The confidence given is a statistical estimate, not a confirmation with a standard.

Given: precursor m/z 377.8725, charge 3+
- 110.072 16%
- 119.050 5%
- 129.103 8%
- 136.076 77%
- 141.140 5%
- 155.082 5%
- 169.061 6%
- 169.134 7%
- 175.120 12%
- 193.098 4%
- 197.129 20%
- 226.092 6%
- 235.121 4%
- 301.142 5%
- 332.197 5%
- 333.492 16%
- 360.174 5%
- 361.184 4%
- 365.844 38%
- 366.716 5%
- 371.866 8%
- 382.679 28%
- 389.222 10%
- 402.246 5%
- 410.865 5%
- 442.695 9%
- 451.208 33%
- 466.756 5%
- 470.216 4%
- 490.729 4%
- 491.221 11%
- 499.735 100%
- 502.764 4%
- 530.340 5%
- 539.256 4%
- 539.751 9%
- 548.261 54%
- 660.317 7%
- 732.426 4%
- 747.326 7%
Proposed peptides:
- QAAEAMKNLR | 0.90
Modifications: none
Calculated mass: 1130.5866 Da
Measured neutral mass: 1130.596 Da
Fragment assignments: 175.120 = y_1 | 371.866 = prec-H2O(3+) | 530.340 = y_4 | 402.246 = y_3 | 366.716 = y_6(2+) | 466.756 = y_8(2+) | 732.426 = y_6

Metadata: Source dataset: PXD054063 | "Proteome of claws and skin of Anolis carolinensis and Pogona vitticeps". The study's record names Anolis carolinensis and Pogona vitticeps. The sample: material: back skin. The proteins underwent trypsin digestion. Setup: Orbitrap Exploris 480, HCD.